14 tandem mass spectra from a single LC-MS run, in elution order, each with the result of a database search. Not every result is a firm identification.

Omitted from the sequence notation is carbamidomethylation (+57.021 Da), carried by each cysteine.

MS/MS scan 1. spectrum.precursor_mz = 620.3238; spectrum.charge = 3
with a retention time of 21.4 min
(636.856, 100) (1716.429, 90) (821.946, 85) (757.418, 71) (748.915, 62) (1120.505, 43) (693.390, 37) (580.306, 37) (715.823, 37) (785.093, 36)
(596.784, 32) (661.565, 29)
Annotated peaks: y10²⁺ 580.306, y12²⁺ 693.390, y13²⁺ 757.418, y14²⁺ 821.946
Shortlist:
1. SEEQLLEGGDRELQKK (90%)
Precursor error: +3.4 ppm | Explained intensity: 35% | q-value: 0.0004 | Residues whose order the peaks leave open: S1-E2, E7-K16

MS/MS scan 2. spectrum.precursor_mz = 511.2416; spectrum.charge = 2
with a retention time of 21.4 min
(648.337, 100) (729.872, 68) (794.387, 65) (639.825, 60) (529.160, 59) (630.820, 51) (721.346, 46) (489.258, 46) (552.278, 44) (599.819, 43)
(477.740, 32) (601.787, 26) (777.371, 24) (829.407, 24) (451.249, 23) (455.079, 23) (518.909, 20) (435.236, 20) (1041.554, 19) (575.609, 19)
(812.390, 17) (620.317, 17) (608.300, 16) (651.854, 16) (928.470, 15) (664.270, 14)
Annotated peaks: none
Shortlist: unidentified

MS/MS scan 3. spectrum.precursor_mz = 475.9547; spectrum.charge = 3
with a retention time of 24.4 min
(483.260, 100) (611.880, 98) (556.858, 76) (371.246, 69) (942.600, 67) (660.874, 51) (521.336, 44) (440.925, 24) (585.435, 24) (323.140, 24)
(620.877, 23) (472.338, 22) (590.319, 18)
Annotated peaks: y9²⁺ 521.336, y10²⁺ 556.858, y5 585.435, y11-H2O²⁺ 611.880, y8 942.600
Shortlist:
1. ANQAVNDKLLVLK (90%)
Precursor error: +5.0 ppm | Explained intensity: 48% | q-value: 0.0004 | Residues whose order the peaks leave open: A1-Q3, N6-K8, L9-K13

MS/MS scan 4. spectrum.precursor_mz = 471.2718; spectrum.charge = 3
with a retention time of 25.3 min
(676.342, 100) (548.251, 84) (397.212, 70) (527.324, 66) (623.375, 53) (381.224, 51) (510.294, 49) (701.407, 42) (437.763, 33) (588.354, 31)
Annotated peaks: y3 397.212, y4 510.294, b4 548.251, y5 623.375, b5 676.342
Shortlist:
1. REFDKILIYSK (99%)
Precursor error: +4.6 ppm | Explained intensity: 61% | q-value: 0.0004 | Residues whose order the peaks leave open: R1-D4, Y9-K11

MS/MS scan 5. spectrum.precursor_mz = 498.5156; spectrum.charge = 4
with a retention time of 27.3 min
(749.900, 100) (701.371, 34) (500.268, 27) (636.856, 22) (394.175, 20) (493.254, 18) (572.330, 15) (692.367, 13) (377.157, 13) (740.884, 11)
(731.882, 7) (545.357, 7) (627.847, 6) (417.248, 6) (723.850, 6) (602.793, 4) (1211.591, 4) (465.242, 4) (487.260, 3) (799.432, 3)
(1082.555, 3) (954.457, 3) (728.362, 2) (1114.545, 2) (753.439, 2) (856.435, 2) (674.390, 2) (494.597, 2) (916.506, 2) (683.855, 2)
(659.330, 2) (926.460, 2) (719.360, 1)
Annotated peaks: none
Shortlist: no peptide assigned

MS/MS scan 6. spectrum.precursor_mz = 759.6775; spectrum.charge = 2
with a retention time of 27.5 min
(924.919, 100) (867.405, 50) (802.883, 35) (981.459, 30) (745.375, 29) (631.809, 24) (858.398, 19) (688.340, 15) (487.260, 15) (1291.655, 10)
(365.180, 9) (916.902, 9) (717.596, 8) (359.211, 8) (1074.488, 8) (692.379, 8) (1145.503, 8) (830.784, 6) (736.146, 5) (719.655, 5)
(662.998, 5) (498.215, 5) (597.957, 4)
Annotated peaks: none
Shortlist: none found

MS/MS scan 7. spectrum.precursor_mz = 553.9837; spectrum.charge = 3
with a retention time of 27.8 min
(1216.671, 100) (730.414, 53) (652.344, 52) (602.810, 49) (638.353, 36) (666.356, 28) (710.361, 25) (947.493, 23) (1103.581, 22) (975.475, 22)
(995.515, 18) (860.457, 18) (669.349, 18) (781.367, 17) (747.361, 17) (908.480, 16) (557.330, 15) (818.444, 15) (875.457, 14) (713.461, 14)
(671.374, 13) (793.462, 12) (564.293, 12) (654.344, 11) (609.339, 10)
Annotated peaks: b5 557.330, b10²⁺ 602.810, b11²⁺ 652.344, b6-NH3 654.344, y11²⁺ 666.356, b6 671.374, y6 713.461, y12²⁺ 730.414, b7 818.444, b8 947.493, y10 1216.671
Shortlist:
1. SLKDLNFEKEVIPK (99%)
Precursor error: +3.0 ppm | Explained intensity: 59% | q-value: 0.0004 | Residues whose order the peaks leave open: S1-L2, K9-E10, I12-K14

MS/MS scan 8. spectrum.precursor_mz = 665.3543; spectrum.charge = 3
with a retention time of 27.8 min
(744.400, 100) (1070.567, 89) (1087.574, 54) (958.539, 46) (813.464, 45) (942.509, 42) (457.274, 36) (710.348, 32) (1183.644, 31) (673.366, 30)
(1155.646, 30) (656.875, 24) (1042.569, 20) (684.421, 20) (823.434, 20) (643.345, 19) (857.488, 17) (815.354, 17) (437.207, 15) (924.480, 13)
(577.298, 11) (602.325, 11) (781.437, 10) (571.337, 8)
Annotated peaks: none
Shortlist: no peptide assigned

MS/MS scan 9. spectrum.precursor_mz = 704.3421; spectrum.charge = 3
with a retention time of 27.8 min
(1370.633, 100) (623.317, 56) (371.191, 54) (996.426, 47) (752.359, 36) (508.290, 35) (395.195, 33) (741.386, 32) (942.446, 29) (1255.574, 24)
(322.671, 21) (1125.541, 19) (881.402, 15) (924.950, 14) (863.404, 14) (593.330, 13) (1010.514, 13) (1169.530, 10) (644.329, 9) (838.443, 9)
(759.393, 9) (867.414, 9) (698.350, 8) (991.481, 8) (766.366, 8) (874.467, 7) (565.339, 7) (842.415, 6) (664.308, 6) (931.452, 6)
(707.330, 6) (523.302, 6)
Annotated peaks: y5²⁺ 322.671, y6²⁺ 371.191, y5 644.329, p-H2O³⁺ 698.350, y6 741.386, b15-H2O²⁺ 867.414, b16-H2O²⁺ 931.452, y16²⁺ 942.446, b12 1370.633
Shortlist:
1. LNWDDRAVVADDPHFQGR (60%)
2. something else (40%)

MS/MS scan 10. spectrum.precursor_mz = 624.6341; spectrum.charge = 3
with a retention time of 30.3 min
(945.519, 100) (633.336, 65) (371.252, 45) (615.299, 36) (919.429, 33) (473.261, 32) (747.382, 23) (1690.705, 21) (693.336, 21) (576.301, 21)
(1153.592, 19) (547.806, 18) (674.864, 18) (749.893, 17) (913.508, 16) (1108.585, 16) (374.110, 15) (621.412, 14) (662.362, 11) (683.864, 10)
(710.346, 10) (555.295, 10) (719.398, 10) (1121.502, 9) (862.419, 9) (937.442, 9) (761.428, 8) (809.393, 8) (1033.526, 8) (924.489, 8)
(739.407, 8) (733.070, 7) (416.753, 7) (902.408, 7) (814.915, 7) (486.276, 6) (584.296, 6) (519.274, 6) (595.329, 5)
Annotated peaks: y8²⁺ 473.261, y4 486.276, y5 633.336, y11²⁺ 693.336, y12²⁺ 749.893, y6 761.428, y8 945.519, y9 1108.585
Shortlist:
1. DEEINYYPSKFDPVR (99%)
Precursor error: +3.6 ppm | Explained intensity: 38% | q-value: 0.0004 | Residues whose order the peaks leave open: D1-E3, N5-Y6, P8-S9, D12-R15

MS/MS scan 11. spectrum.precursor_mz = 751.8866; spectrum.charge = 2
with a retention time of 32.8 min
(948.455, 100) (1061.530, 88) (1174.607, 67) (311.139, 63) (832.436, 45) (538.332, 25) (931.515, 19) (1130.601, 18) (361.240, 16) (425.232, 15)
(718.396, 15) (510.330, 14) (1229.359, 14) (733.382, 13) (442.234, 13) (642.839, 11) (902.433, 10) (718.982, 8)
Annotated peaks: b3-H2O 311.139, y3 361.240, b4 442.234, y11-H2O²⁺ 642.839, y6 718.396, y8 948.455, y9 1061.530, y10 1174.607
Shortlist:
1. EAQLIDDDLETLK (90%)
Precursor error: +5.0 ppm | Explained intensity: 67% | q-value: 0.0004 | Residues whose order the peaks leave open: E1-Q3, D8-E10, T11-K13

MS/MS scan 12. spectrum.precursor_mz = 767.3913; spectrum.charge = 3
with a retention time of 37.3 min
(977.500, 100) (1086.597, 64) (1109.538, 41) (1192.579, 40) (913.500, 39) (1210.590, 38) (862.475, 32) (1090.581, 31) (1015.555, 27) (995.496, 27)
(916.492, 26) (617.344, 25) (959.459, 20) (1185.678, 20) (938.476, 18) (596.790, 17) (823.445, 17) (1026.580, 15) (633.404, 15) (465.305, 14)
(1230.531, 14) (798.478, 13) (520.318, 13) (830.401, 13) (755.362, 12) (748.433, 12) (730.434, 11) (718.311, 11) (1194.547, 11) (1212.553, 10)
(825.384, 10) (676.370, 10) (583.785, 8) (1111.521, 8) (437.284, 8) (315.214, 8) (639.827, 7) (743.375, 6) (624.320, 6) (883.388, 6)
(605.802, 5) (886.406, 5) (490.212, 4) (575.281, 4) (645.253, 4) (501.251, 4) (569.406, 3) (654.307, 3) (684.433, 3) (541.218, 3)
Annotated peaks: none
Shortlist: no peptide assigned

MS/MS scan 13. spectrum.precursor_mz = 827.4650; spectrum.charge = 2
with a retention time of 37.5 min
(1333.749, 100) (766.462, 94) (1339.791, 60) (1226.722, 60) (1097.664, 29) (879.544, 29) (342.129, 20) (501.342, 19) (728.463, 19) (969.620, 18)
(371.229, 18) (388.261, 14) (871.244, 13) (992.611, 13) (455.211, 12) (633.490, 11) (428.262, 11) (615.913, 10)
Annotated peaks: y3-NH3 371.229, y3 388.261, y4 501.342, y6 728.463, y8 969.620, y9 1097.664, y10 1226.722, y11 1339.791
Shortlist:
1. NAELEQQLNLLQLK (99%)
Precursor error: +3.5 ppm | Explained intensity: 43% | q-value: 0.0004 | Residues whose order the peaks leave open: N1-E3, Q7-L8, N9-L10, Q12-K14

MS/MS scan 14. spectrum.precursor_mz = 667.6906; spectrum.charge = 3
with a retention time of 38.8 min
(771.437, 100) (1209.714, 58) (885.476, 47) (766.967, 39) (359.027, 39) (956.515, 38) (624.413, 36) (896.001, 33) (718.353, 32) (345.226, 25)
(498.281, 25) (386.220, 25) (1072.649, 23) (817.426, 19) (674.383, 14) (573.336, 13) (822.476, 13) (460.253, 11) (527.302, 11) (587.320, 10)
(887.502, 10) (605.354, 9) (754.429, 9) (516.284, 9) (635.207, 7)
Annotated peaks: y3 345.226, y7²⁺ 386.220, y4 460.253, int PVYGV 516.284, y5 573.336, int PVYGVA 587.320, y6 674.383, y7 771.437, y8 885.476, y9 956.515
Shortlist:
1. EVPGFPVYGVANPTIDGIR (90%)
Precursor error: +6.6 ppm | Explained intensity: 45% | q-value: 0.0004 | Residues whose order the peaks leave open: E1-V10, G17-R19

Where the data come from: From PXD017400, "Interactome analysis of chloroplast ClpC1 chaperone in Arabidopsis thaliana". Sample source (organism): Arabidopsis thaliana. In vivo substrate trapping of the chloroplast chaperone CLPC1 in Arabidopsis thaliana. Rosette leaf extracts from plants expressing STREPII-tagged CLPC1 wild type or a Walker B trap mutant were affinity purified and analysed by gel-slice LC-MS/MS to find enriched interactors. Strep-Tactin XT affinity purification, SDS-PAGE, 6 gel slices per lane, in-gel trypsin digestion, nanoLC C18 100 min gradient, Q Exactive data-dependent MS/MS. Digest: trypsin. MS instrument: Q Exactive.